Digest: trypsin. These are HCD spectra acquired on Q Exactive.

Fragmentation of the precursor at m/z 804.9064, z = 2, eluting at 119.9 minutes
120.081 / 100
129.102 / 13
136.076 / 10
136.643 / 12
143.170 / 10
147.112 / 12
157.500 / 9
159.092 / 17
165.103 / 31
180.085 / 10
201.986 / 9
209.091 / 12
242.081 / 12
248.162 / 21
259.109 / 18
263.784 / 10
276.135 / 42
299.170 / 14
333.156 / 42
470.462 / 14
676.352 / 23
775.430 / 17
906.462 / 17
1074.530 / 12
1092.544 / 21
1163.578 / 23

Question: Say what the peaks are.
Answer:
mz,ion
120.081,imm(F)
333.156,b3
276.135,b2
1163.578,y10
676.352,y6
248.162,y2
1092.544,y9
259.109,b2-NH3
906.462,y8
159.092,imm(W)
775.430,y7
299.170,int. QGL
129.102,y1-H2O
147.112,y1
1074.530,y9-H2O

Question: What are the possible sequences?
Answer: FQGLAWMVAELDTK
How sure: 0.99

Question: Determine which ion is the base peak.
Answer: m/z 120.081 is imm(F): the immonium ion of phenylalanine.

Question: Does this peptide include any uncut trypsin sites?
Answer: No missed sites.

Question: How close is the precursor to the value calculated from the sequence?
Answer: The m/z calculates to 804.9082, so the error is -2.2 ppm.